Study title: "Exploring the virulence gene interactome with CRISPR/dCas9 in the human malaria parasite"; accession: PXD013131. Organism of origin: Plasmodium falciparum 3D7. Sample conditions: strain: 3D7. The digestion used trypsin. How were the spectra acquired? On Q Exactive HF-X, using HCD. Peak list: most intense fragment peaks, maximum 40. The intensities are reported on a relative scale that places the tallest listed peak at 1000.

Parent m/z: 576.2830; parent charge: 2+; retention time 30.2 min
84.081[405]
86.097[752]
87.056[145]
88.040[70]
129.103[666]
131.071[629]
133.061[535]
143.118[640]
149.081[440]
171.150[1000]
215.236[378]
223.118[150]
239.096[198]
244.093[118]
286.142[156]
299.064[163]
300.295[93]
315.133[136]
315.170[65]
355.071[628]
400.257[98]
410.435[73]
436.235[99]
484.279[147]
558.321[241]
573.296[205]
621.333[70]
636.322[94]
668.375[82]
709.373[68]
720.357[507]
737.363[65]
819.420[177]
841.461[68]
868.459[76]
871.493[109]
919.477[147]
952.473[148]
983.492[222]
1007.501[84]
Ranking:
1) SGSTVFHNFR	strong, 90%
Elemental formula: C51H74N16O15
Calculated mass: 1150.5520 Da
Mass error: -0.4 ppm
Explained intensity: 13%
Bond coverage: 5 of 9
Protein match: Ring-infected erythrocyte surface antigen (PF3D7_0102200, Q8I0U6)
Residues: 556-565
Protein's organism: Plasmodium falciparum
Fragment ions: {"immonium N": 87.056, "b4-18": 315.133, "y3": 436.235, "y4": 573.296, "y5": 720.357, "y6": 819.420, "y8": 1007.501}